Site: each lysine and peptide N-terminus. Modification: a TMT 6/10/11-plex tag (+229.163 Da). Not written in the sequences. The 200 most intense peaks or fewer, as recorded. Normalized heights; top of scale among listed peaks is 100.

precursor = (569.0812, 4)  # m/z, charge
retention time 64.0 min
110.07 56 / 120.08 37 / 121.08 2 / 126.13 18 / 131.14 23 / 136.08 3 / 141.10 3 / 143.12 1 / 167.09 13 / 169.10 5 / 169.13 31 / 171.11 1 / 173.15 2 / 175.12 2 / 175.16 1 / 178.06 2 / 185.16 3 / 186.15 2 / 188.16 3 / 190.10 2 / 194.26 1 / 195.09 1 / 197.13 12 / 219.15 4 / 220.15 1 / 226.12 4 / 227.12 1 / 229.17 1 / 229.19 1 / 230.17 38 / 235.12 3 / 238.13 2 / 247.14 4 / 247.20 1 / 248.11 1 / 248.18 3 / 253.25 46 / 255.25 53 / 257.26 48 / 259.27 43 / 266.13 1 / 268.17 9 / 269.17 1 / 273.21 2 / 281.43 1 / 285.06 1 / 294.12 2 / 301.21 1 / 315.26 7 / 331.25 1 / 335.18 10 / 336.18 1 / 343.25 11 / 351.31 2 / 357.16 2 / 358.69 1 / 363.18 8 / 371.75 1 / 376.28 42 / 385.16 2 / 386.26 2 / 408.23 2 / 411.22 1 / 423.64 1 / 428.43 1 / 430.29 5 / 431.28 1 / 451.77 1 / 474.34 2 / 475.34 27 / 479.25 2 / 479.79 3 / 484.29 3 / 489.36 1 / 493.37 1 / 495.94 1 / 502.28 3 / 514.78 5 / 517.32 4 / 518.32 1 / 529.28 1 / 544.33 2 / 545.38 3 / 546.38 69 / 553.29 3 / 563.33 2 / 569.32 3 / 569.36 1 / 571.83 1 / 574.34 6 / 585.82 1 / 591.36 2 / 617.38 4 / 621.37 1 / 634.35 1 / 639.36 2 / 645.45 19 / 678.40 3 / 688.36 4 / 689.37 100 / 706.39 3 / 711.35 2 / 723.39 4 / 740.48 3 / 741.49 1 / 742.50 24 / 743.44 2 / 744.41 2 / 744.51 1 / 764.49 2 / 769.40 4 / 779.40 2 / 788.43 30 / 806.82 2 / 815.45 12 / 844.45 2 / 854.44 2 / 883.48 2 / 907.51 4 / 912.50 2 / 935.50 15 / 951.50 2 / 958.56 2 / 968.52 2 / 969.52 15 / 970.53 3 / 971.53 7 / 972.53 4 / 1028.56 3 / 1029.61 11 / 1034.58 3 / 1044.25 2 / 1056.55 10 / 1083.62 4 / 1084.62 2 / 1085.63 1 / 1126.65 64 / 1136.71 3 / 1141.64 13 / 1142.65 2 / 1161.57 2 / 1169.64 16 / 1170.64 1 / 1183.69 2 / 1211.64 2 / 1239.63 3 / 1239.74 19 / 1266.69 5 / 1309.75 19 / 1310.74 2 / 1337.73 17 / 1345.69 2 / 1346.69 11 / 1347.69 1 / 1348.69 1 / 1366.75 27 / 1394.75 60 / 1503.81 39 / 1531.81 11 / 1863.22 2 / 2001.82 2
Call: no peptide assigned

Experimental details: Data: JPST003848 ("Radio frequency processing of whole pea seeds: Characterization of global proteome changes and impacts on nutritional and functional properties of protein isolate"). The sample was sourced from Lathyrus oleraceus subsp. oleraceus. Sample details: material: seed protein isolate. Protease for the digest: trypsin. Spectrometer: Q Exactive.